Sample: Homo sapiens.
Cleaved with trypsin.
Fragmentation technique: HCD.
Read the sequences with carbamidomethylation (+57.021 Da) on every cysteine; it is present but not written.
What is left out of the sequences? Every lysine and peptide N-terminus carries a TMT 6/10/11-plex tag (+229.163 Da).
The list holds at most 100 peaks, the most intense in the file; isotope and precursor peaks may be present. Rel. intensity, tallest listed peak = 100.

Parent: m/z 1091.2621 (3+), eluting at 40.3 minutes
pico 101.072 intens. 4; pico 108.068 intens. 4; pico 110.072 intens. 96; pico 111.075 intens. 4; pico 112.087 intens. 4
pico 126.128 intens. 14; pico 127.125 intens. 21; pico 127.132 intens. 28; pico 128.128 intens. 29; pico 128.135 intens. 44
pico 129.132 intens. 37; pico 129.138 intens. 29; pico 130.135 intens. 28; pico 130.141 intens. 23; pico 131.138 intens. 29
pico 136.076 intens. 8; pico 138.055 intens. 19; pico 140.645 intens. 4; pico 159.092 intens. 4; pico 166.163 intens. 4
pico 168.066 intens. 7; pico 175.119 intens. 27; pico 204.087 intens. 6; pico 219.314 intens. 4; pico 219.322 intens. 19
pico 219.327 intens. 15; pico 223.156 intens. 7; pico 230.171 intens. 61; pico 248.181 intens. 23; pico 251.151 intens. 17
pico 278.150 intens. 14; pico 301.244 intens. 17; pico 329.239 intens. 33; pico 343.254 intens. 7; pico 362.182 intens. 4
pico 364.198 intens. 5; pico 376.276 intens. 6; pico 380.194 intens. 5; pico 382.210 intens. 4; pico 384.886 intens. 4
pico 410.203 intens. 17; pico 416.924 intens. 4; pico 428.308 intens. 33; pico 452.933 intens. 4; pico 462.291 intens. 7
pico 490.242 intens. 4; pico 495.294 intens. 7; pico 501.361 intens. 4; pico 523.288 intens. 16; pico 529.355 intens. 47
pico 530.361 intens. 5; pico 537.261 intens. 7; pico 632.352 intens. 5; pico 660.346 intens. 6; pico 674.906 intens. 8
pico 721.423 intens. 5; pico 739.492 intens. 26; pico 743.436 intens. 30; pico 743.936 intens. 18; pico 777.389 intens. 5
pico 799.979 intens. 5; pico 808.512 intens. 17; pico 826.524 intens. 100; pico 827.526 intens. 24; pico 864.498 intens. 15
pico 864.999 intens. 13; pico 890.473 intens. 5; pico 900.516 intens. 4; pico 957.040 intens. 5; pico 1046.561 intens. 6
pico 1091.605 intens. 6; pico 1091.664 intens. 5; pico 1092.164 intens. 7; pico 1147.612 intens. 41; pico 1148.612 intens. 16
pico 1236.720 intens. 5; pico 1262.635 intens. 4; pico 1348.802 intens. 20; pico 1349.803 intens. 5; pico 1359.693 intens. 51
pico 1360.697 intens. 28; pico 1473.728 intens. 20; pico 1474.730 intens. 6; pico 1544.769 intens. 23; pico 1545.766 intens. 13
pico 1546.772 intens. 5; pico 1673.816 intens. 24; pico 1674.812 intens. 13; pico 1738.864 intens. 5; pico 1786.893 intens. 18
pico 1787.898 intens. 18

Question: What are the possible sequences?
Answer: VVTPLSPPTNLHLEANPDTGVLTVSWER, probability 0.99

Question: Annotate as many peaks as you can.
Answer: 110.072 = imm(H), 111.075 = imm(H) M+1, 112.087 = imm(R-NH3), 126.128 = tag reporter, 127.125 = tag reporter, 127.132 = tag reporter, 128.128 = tag reporter, 128.135 = tag reporter, 129.132 = tag reporter, 129.138 = tag reporter, 130.135 = tag reporter, 130.141 = tag reporter, 131.138 = tag reporter, 159.092 = imm(W), 175.119 = y1, 223.156 = internal-LH-CO, 230.171 = whole tag, 251.151 = internal-LH, 301.244 = a1, 329.239 = b1, 380.194 = y6-H2O 2+, 410.203 = internal-PPTN, 428.308 = b2, 490.242 = y3, 501.361 = a3, 523.288 = internal-PPTNL, 529.355 = b3, 530.361 = b3 M+1, 660.346 = internal-PPTNLH, 739.492 = b5, 743.436 = b12 2+, 743.936 = b12 2+ M+1, 777.389 = y6, 799.979 = b13 2+, 808.512 = b6-H2O, 826.524 = b6, 827.526 = b6 M+1, 864.498 = b14 2+, 864.999 = b14 2+ M+1, 890.473 = y7, 957.040 = b16 2+, 1046.561 = y9, 1147.612 = y10, 1148.612 = y10 M+1, 1262.635 = y11, 1348.802 = b11, 1349.803 = b11 M+1, 1359.693 = y12, 1360.697 = y12 M+1, 1473.728 = y13, 1474.730 = y13 M+1, 1544.769 = y14, 1545.766 = y14 M+1, 1546.772 = y14 M+2, 1673.816 = y15, 1674.812 = y15 M+1, 1786.893 = y16, 1787.898 = y16 M+1

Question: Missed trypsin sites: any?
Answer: No.